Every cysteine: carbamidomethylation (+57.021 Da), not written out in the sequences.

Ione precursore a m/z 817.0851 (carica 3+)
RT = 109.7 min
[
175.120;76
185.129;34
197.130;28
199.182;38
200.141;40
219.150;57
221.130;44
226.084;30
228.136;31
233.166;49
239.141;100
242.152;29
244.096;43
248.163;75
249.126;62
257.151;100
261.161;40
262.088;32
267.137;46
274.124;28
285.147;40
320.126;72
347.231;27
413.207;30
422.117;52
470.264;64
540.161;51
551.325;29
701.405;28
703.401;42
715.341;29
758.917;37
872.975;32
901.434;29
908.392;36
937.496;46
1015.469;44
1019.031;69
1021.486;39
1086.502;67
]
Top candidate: (+42.01)-ELQYEIDDRPQINLEGFVTK - 85%; something else - 15%
Elemental formula: C109H169N27O37 | Calculated monoisotopic mass: 2448.2173 Da | Precursor error: +6.6 ppm | Backbone bonds with an ion: 10 of 19 | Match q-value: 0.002 | Measured neutral mass: 2448.233 Da | Stretches of unproven order: E1-L2, I6-D7, R9-Q11, I12-E15, G16-F17, T19-K20
Ion assignments: {"y2 +TK": 248.16, "y3 +V": 347.23, "y5 +GF": 551.33, "y12++": 701.41, "y13++ +D": 758.92, "y15++ +ID": 872.98, "y16++ +E": 937.50, "y17++ +Y": 1019.03, "b2 +(+42.01)-EL": 285.15, "b3 +Q": 413.21, "b11++": 715.34, "y4-NH3++": 239.14, "b2-H2O": 267.14, "a2": 257.15, "int(INLE)": 470.26}

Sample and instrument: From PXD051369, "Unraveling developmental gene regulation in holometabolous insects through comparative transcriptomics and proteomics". Taxonomy: Bombyx mori. Recorded for this sample: material: whole animal; time: egg, freshly laid (white); stage: egg. Digestion was done with trypsin. These are HCD spectra acquired on Orbitrap Exploris 480.